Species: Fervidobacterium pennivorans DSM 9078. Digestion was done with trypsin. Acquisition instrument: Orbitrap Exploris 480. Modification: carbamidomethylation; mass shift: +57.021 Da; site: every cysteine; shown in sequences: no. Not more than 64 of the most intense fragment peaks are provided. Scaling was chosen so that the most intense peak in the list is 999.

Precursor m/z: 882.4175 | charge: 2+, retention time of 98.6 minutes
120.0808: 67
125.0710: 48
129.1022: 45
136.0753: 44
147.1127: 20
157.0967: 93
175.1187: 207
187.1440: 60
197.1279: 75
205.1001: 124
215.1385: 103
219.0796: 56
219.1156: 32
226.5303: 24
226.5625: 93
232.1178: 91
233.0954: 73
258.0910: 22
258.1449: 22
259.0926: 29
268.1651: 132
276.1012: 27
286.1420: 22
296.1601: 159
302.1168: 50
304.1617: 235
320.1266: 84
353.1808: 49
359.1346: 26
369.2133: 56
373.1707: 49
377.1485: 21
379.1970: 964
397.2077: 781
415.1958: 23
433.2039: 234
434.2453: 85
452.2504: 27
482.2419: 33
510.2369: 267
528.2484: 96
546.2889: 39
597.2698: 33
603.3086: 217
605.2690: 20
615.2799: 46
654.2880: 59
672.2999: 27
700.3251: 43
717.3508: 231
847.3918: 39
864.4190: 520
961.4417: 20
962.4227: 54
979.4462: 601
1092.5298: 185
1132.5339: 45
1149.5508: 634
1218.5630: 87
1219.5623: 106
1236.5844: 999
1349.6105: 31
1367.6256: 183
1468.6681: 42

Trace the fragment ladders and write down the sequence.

The 2+ precursor at m/z 882.4175 corresponds to a neutral mass of 1762.820 Da.

y ions, from the C-terminus, starting at water plus a proton (19.018):
y1 175.1187: +156.1009 = R
y2 304.1617: +129.0430 = E
y3 433.2039: +129.0422 = E
y4 546.2889: +113.0850 = L/I
y5 603.3086: +57.0197 = G
y6 717.3508: +114.0422 = N
y7 864.4190: +147.0682 = F
y8 979.4462: +115.0272 = D
y9 1092.5298: +113.0836 = L/I
y10 1149.5508: +57.0210 = G
y11 1236.5844: +87.0336 = S
y12 1367.6256: +131.0412 = M
y13 1468.6681: +101.0425 = T
From the end of the y ladder to the whole peptide (MH+): 295.16 = a gap (residues unknown)

The b series goes from the N-terminus, and its starting value is a proton (1.007):
b ion 296.1601: +295.1528 = a gap (residues unknown)
b ion 397.2077: +101.0476 = T
b ion 528.2484: +131.0407 = M
b ion 615.2799: +87.0315 = S
b ion 672.2999: +57.0200 = G

These singly charged ions give only part of the sequence: {295.1528}TMSGLDFNGLEER. Leu and Ile weigh the same, so both are written L.

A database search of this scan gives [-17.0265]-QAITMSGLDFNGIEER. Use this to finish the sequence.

[-17.0265]-QAI accounts for the 295.1528 gap (calc. 295.153).
Whole peptide: calculated 1762.820 Da, measured 1762.820.

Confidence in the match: confident
Fragment assignments:
120.0808: imm. F
175.1187: y(1)
187.1440: int. IT-28
197.1279: int. IT-18
205.1001: int. TM-28
215.1385: int. IT
219.0796: int. MS
233.0954: int. TM
258.0910: int. MSG-18
258.1449: int. SGL
259.0926: int. EE
268.1651: a(3)
276.1012: int. MSG
286.1420: int. GLD
296.1601: b(3)
302.1168: int. TMS-18
304.1617: y(2)
320.1266: int. TMS
369.2133: a(4)
373.1707: int. SGLD
377.1485: int. TMSG
379.1970: b(4)-18
397.2077: b(4)
415.1958: y(3)-18
433.2039: y(3)
510.2369: b(5)-18
528.2484: b(5)
546.2889: y(4)
597.2698: b(6)-18
603.3086: y(5)
615.2799: b(6)
654.2880: b(7)-18
672.2999: b(7)
700.3251: y(6)-17
717.3508: y(6)
847.3918: y(7)-17
864.4190: y(7)
961.4417: y(8)-18
962.4227: y(8)-17
979.4462: y(8)
1092.5298: y(9)
1132.5339: y(10)-17
1149.5508: y(10)
1219.5623: y(11)-17
1236.5844: y(11)
1349.6105: y(12)-18
1367.6256: y(12)
1468.6681: y(13)